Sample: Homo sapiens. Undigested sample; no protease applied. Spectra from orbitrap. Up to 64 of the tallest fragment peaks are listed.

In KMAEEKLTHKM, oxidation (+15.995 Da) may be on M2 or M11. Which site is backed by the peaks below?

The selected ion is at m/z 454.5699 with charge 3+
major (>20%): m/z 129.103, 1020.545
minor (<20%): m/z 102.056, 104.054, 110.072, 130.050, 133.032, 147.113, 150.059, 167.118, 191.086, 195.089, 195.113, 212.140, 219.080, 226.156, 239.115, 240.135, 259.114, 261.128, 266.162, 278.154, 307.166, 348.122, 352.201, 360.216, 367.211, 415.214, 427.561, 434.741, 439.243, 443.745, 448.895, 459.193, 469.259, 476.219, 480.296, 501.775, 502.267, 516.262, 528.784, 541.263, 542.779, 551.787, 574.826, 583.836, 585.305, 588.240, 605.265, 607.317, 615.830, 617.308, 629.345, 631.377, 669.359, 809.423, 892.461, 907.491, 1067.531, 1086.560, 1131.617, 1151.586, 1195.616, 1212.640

The assignment to M2 agrees with y2 at 278.154, y5 at 629.345 and b10 at 1212.640, while the assignment to M11 does not. site: M2 | peptide: KM(+15.99)AEEKLTHKM.

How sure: very high
Annotation: 102.06 immonium E; 104.05 immonium M; 110.07 immonium H; 150.06 y1; 212.14 b2-CH4SO; 259.11 b2-NH3; 261.13 y2-NH3; 278.15 y2; 348.12 internal M(+15.99)AE; 352.20 internal LTH; 367.21 internal THK; 415.21 y3; 434.74 y7-H2O(2+); 443.75 y7(2+); 448.90 parent-NH3(3+); 459.19 b4-NH3; 476.22 b4; 480.30 internal KLTH; 516.26 y4; 541.26 b5-CH4SO; 542.78 b9(2+); 585.31 y10-CH4SO(2+); 588.24 b5-NH3; 605.27 b5; 617.31 y10(2+); 629.35 y5; 669.36 b6-CH4SO; 1020.55 b9-CH4SO; 1067.53 b9-NH3; 1086.56 y9; 1195.62 b10-NH3; 1212.64 b10